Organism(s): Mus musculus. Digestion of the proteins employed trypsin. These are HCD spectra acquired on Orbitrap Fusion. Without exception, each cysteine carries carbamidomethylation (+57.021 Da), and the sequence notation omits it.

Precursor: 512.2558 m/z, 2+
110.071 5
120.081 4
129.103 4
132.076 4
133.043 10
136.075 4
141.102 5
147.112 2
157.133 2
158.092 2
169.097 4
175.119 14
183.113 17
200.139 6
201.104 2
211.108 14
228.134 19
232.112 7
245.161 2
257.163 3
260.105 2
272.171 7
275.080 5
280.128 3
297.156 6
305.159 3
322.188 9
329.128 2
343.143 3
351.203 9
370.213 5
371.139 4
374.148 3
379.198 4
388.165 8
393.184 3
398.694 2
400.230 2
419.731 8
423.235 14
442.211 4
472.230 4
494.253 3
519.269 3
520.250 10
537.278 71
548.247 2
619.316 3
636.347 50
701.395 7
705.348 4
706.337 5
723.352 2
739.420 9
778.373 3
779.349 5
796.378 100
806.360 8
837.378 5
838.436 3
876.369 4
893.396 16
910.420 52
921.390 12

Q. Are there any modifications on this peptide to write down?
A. None to report.

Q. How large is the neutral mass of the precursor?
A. 1022.497 Da = 2 × (m/z − 1.00728).

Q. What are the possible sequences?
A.
1) LNCVNTFR (near certain, 99%)

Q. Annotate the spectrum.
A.
y1	175.119
y2	322.188
y3	423.235
y4	537.278
y5	636.347
y6	796.378
y6^2+	398.694
y7	910.420
b2	228.134
b3	388.165
y1-17	158.092
y2-17	305.159
y4-18	519.269
y4-17	520.250
y5-17	619.316
y6-18	778.373
y6-17	779.349
y7-17	893.396
b2-17	211.108
b3-17	371.139
a2	200.139
internal CV-28	232.112
internal CV	260.105
internal NC	275.080
internal NCV	374.148
immonium F	120.081
immonium C(cam)	133.043

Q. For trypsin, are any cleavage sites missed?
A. The peptide contains none.

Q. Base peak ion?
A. That's y6 at m/z 796.378, in other words the last 6 residues (CVNTFR), charge 1+.

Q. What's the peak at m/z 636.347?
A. At m/z 636.347: y5, corresponding to the last 5 residues (VNTFR), charge 1+.